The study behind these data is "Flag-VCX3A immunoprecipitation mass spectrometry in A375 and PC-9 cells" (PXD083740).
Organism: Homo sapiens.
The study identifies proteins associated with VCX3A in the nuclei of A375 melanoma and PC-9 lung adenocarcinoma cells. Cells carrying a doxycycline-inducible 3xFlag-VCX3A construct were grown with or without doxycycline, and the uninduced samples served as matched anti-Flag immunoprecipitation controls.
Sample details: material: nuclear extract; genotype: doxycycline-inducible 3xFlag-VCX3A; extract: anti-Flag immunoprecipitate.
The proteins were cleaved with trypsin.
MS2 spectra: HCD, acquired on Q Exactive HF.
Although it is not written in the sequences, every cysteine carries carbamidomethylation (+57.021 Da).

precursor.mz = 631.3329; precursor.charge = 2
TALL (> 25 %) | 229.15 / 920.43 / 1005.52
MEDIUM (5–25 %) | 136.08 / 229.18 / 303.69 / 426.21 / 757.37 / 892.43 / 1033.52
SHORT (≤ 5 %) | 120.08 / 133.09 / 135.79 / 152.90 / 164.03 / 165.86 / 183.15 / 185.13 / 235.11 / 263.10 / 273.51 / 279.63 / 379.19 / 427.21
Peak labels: 229.15 -> y2+ +PL, 426.21 -> b4+, 757.37 -> b7+ +PYA, 379.19 -> b7++, 920.43 -> b8+ +Y, 1033.52 -> b9+ +I, 1005.52 -> a9+, 235.11 -> YA internal, 136.08 -> Imm-Y
Assignment: GRPDPYAYIPL
How sure: medium, 75%